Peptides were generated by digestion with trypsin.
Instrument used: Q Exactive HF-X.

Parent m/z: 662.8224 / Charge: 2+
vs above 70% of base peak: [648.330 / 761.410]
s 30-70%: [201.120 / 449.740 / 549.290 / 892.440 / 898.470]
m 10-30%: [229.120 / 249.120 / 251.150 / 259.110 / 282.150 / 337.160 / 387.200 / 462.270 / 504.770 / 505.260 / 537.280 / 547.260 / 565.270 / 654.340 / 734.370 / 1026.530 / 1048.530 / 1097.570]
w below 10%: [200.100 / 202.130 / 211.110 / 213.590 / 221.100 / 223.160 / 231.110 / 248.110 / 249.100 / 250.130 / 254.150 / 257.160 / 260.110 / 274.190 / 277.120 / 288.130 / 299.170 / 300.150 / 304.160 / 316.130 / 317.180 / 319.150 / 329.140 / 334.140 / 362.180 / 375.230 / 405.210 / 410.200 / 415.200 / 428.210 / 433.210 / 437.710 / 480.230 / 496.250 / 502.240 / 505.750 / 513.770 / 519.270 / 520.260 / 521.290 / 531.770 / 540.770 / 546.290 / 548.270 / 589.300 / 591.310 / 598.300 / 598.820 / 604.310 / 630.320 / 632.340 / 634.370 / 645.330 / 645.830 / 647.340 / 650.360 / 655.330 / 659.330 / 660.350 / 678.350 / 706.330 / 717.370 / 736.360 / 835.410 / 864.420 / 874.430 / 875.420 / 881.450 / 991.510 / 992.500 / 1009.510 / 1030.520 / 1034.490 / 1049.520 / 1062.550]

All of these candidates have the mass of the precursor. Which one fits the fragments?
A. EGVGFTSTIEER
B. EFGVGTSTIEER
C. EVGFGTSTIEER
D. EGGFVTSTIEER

EFGVGTSTIEER, choice B.

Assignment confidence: confident
Matched peaks: 304.160 y2; 546.290 y4; 647.340 y5; 734.370 y6; 835.410 y7; 991.510 y9; 496.250 y9 2+; 1048.530 y10; 598.300 y11 2+; 277.120 b2; 334.140 b3; 433.210 b4; 892.440 b9; 630.320 y5-NH3; 875.420 y8-NH3; 437.710 y8-H2O 2+; 1030.520 y10-H2O; 589.300 y11-H2O 2+; 259.110 b2-H2O; 316.130 b3-H2O; 415.200 b4-H2O; 874.430 b9-H2O; 249.120 a2